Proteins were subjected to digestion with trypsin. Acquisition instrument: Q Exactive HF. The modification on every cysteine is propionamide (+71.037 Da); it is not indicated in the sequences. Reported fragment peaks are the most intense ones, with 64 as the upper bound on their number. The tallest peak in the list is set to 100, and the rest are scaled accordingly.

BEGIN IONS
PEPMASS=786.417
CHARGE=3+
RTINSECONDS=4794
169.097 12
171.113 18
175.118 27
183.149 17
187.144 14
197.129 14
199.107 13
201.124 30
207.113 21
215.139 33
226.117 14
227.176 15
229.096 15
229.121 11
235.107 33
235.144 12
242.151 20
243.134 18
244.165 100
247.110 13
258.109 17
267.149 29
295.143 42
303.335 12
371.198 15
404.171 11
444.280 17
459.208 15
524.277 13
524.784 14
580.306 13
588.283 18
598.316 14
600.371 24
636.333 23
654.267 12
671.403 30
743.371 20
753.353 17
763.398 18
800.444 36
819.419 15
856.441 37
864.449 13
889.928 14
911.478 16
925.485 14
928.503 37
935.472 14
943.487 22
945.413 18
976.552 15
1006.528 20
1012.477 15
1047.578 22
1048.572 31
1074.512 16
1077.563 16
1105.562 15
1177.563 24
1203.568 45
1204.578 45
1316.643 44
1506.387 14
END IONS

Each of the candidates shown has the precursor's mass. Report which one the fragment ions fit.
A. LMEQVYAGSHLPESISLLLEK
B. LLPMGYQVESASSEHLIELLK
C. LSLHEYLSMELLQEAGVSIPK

Choice C (LSLHEYLSMELLQEAGVSIPK). Count the b and y ions that match: 1 for A, 2 for B and 14 for C.

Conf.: 0.99
What each peak is:
m/z 201.124: b_2
m/z 244.165: y_2
m/z 258.109: EAG internal
m/z 444.280: y_4
m/z 580.306: b_5
m/z 600.371: y_6
m/z 671.403: y_7
m/z 743.371: b_6
m/z 800.444: y_8
m/z 856.441: b_7
m/z 911.478: y_9-NH3
m/z 925.485: b_8-H2O
m/z 928.503: y_9
m/z 943.487: b_8
m/z 1074.512: b_9
m/z 1203.568: b_10
m/z 1204.578: b_10 M+1
m/z 1316.643: b_11